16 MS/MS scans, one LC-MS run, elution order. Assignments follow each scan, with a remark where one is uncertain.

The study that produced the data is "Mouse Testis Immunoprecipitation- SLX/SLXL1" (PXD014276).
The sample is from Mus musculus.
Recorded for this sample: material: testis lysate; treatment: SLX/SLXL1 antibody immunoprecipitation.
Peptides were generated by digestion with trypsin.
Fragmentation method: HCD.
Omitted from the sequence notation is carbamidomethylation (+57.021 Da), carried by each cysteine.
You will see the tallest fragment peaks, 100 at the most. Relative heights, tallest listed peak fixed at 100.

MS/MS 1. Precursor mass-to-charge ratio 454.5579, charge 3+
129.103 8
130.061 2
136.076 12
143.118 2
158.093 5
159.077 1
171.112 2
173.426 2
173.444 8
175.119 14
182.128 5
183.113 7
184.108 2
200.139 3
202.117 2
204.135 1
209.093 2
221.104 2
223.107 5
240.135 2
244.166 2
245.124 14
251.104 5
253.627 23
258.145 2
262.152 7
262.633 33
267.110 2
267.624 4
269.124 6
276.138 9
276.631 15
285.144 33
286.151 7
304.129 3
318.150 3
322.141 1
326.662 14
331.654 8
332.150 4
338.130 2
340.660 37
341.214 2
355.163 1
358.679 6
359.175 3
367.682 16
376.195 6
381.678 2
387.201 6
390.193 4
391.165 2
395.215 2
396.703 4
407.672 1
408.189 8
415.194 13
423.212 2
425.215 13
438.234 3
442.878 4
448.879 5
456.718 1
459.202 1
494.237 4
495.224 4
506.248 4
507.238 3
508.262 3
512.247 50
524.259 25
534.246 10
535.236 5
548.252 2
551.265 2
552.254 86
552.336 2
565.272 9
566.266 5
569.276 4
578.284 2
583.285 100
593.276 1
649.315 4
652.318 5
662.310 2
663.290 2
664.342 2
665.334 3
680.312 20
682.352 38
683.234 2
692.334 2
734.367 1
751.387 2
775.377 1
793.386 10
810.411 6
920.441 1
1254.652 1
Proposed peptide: EREHQVASYSR (confidence 99%)
What each peak is: immonium Y (136.08), int. VA-CO (143.12), y1-NH3 (158.09), int. AS (159.08), int. VA (171.11), y1 (175.12), int. SY-CO (223.11), int. VAS-H2O (240.14), y2-NH3 (245.12), int. SY (251.10), int. VAS (258.15), y2 (262.15), int. EH (267.11), b4-H2O^2 (267.62), b2-NH3 (269.12), b4^2 (276.63), b2 (286.15), int. ASY-H2O (304.13), int. ASY (322.14), b5-H2O^2 (331.65), b5-NH3^2 (332.15), b5^2 (340.66), b6-NH3^2 (381.68), a3 (387.20), b6^2 (390.19), y7-H2O^2 (396.70), y3-NH3 (408.19), b3 (415.19), int. REH (423.21), y3 (425.22), p-NH3^3 (448.88), y4-H2O (494.24), y4-NH3 (495.22), y4 (512.25), a4 (524.26), b4-H2O (534.25), b4 (552.25), y5-H2O (565.27), y5 (583.29), a5 (652.32), b5-NH3 (663.29), y6-H2O (664.34), b5 (680.31), y6 (682.35), y7-NH3 (793.39), y7 (810.41)

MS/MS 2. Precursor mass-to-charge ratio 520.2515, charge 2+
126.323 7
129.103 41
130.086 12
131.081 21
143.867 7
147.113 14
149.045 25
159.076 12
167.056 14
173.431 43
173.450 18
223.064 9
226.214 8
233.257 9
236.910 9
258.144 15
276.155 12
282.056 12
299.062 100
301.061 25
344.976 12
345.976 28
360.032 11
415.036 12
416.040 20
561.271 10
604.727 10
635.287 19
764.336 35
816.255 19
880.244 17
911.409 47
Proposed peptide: KFETEEEK (confidence 99%)
What each peak is: y1-H2O (129.10), y1-NH3 (130.09), y1 (147.11), y2-H2O (258.14), y2 (276.16), y5 (635.29)

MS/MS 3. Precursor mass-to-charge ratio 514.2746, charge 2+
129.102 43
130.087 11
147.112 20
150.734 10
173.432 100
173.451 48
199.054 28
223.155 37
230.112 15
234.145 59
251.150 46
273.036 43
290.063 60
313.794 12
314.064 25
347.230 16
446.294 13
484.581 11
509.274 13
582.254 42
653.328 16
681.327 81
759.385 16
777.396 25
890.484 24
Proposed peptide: HLESDVLSK (confidence 99%)
What each peak is: y1-H2O (129.10), y1-NH3 (130.09), y1 (147.11), a2 (223.16), y2 (234.15), b2 (251.15), y3 (347.23), y4 (446.29), b5 (582.25), a6 (653.33), b6 (681.33), y7-H2O (759.39), y7 (777.40), y8 (890.48)

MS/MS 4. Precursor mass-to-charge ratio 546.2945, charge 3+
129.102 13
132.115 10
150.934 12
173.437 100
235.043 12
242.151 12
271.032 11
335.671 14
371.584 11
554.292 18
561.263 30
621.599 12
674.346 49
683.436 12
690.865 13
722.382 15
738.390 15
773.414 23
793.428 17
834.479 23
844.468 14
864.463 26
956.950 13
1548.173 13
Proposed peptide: KPSSPGPAAAVLEEQR (confidence 90%)
What each peak is: int. AAV (242.15), b6 (554.29), y4 (561.26), y5 (674.35), b8 (722.38), y6 (773.41), b9 (793.43), b10 (864.46)

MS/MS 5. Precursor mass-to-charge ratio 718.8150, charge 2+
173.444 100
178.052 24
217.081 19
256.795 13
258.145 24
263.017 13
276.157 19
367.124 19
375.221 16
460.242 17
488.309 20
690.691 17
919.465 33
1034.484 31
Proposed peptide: EGSEDCEAALVEK (confidence 90%)
What each peak is: y2-H2O (258.15), y2 (276.16), y3 (375.22), y4 (488.31), y8 (919.47), y9 (1034.48)

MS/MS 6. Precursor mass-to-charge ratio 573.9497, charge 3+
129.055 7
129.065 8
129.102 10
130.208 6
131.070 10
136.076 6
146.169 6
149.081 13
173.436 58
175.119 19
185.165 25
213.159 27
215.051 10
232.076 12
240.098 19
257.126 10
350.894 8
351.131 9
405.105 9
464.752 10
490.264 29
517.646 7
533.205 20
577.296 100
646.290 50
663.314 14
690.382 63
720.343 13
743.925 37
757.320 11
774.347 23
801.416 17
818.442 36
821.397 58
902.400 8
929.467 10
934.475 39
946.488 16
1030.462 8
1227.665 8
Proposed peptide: KCDELQQQLSSVER (confidence 99%)
What each peak is: y1 (175.12), int. QQ (257.13), int. CDE (405.11), y8-H2O^2 (464.75), y4 (490.26), b4 (533.21), y5 (577.30), b5 (646.29), y6 (690.38), b6-NH3 (757.32), b6 (774.35), y7-NH3 (801.42), y7 (818.44), b7 (902.40), y8-NH3 (929.47), y8 (946.49), b8 (1030.46)

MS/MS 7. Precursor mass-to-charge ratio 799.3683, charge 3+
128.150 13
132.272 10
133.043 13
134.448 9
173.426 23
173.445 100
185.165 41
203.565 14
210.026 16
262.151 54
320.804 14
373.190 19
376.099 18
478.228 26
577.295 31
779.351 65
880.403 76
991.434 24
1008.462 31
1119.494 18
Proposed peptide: VLCLDKDATDQEQTSDVTDSR (confidence 90%)
What each peak is: immonium C(cam) (133.04), a2 (185.17), y2 (262.15), b3 (373.19), y4 (478.23), y5 (577.30), y7 (779.35), y8 (880.40), y9-NH3 (991.43), y9 (1008.46), y10-H2O (1119.49)

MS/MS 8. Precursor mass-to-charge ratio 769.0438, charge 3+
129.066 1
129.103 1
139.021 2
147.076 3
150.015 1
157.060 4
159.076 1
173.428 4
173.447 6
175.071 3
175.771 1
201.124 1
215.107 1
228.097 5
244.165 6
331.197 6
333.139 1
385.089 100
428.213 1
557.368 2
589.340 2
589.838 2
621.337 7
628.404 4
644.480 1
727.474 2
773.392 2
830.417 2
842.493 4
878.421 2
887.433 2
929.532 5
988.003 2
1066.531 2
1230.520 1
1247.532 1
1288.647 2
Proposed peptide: SSASSLNNKEDNESDVALLSPK (confidence 90%)
What each peak is: y1-H2O (129.10), a2 (147.08), b2-H2O (157.06), b2 (175.07), b3-H2O (228.10), y2 (244.17), y3 (331.20), b4 (333.14), y5 (557.37), y6 (628.40), y7 (727.47), y8 (842.49), y16-NH3^2 (878.42), y9 (929.53), b12-NH3 (1230.52), b12 (1247.53)

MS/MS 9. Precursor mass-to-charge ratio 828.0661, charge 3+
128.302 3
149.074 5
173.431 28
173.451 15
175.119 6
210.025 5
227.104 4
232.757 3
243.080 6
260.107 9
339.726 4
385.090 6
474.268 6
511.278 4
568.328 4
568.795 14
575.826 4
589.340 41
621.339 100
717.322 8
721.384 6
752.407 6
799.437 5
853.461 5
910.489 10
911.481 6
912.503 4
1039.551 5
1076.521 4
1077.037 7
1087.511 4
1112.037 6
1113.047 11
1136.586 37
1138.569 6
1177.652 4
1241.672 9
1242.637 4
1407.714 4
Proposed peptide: MQAGEIGEMKDGVPEGTQLQAHR (confidence 90%)
What each peak is: y1 (175.12), b2-NH3 (243.08), b2 (260.11), y4 (511.28), y10^2 (568.80), y6 (752.41), y7 (853.46), y8 (910.49), y20^2 (1076.52), y21^2 (1112.04), y10 (1136.59), y13 (1407.71)

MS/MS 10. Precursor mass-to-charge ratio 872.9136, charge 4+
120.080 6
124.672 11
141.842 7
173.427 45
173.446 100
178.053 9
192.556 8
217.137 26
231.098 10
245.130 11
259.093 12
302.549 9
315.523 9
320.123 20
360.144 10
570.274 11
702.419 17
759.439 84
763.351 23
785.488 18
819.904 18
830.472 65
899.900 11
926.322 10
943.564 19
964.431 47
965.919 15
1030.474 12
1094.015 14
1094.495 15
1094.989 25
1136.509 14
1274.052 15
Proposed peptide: MIEEEQKNHLSGEICEMQTEELAGNSQILK (confidence 90%)
What each peak is: a2 (217.14), int. TE (231.10), b2 (245.13), int. EE (259.09), int. TEE (360.14), y6 (702.42), y7 (759.44), b13^2 (763.35), b14^2 (819.90), y8 (830.47), b15^2 (899.90), y9 (943.56), b16^2 (964.43)

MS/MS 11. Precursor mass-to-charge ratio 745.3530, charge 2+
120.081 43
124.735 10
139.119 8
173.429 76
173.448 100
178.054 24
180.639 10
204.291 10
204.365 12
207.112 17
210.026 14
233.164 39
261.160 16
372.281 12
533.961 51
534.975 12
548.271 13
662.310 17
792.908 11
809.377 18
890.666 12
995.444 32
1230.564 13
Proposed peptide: LFSFGEFNSDAQK (confidence 90%)
What each peak is: immonium F (120.08), a2 (233.16), b2 (261.16), y5 (548.27), y6 (662.31), y7 (809.38), y9 (995.44)

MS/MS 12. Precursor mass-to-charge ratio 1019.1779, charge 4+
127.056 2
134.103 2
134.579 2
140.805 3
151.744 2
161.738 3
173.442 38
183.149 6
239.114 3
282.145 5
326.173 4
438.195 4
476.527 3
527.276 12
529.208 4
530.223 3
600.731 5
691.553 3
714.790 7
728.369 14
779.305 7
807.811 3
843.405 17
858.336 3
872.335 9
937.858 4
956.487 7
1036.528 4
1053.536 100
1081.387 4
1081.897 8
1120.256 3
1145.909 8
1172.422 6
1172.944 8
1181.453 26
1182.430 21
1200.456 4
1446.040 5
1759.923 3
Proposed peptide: HTEDREEGMDVEEGEMGDDEAPTTCSIPIDYNLYR (confidence 90%)
What each peak is: b2 (239.11), int. PID (326.17), y8^2 (527.28), int. EDRE (530.22), b10^2 (600.73), b12^2 (714.79), y5 (728.37), b13^2 (779.31), b14^2 (807.81), y6 (843.41), b15^2 (872.34), b16^2 (937.86), y7 (956.49), y8-NH3 (1036.53), y8 (1053.54), b19^2 (1081.39), b19^2 iso1 (1081.90), b20^2 (1145.91), b21-H2O^2 (1172.42), b21-NH3^2 (1172.94), b21^2 (1181.45), b10-H2O (1182.43), b10 (1200.46), b26-NH3^2 (1446.04)

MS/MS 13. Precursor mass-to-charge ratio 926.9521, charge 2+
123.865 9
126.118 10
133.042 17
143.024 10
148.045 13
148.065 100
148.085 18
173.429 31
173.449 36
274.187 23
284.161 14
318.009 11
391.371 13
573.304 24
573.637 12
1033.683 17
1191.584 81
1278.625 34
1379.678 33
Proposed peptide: TLCVTSPGFSVMPSDVR (confidence 90%)
What each peak is: immonium C(cam) (133.04), y2 (274.19), y5 (573.30), y11 (1191.58), y12 (1278.63), y13 (1379.68)

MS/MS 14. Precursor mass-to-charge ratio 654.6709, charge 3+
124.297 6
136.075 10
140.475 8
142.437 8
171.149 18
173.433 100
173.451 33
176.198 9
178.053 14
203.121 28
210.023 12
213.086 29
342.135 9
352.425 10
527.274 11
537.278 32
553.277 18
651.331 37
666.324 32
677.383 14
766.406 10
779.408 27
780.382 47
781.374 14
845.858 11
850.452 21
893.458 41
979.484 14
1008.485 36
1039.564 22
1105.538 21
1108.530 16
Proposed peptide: VVATNLNAAEEALEAYQR (confidence 90%)
What each peak is: immonium Y (136.08), a2 (171.15), y4 (537.28), y5 (666.32), b8-NH3 (766.41), y6 (779.41), y7 (850.45), y8 (979.48), y9 (1108.53)

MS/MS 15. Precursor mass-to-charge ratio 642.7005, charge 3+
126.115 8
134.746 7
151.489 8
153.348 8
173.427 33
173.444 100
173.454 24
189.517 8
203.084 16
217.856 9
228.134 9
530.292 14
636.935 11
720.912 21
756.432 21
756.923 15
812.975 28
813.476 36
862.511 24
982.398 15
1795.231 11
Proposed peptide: AMVLAGLRPEVVLDISSR (confidence 60%)
What each peak is: b2 (203.08), y13^2 (720.91), y14^2 (756.43), y15^2 (812.98), y15^2 iso1 (813.48), y16^2 (862.51)

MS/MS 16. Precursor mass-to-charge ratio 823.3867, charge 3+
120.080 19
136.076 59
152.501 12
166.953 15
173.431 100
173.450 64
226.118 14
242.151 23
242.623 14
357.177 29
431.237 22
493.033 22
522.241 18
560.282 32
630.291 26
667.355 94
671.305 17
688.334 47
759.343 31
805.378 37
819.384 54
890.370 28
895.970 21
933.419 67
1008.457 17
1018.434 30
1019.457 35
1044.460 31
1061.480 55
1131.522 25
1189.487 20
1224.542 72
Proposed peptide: LQDLCEMQLLYQNMQEQQR (confidence 99%)
What each peak is: immonium Y (136.08), b2 (242.15), b3 (357.18), y3 (431.24), y8-H2O^2 (522.24), y4 (560.28), b5 (630.29), y5-NH3 (671.31), y5 (688.33), b6 (759.34), y6 (819.38), b7 (890.37), y7 (933.42), b8 (1018.43), y8-NH3 (1044.46), y8 (1061.48), b9 (1131.52), y9 (1224.54)